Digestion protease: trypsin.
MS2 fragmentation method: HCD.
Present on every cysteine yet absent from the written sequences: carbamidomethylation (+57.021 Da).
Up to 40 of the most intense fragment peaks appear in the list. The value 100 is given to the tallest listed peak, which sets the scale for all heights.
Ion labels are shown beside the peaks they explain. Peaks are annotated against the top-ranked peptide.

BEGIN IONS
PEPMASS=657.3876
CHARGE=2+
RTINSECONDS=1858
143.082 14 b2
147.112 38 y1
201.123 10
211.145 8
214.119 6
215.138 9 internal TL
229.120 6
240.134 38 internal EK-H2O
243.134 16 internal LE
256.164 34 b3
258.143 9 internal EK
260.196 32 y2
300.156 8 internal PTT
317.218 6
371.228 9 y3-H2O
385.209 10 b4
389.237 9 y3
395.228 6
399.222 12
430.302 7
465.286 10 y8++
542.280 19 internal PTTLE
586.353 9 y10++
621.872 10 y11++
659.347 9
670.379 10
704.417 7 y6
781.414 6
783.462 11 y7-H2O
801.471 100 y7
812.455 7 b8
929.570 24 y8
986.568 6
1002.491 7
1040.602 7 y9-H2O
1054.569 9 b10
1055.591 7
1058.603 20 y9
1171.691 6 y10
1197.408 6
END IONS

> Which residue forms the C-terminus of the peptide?
Residue: lysine (K).

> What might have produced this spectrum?
AALEKPTTLELK
Est. probability: 0.99
Other candidates: none close

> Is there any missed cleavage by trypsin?
Missed sites: 0.

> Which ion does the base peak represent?
Peak at m/z 801.471, assigned y7: the last 7 residues (PTTLELK), charge 1+.

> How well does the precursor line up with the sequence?
The calculated value is m/z 657.3874, and the resulting error is +0.3 ppm.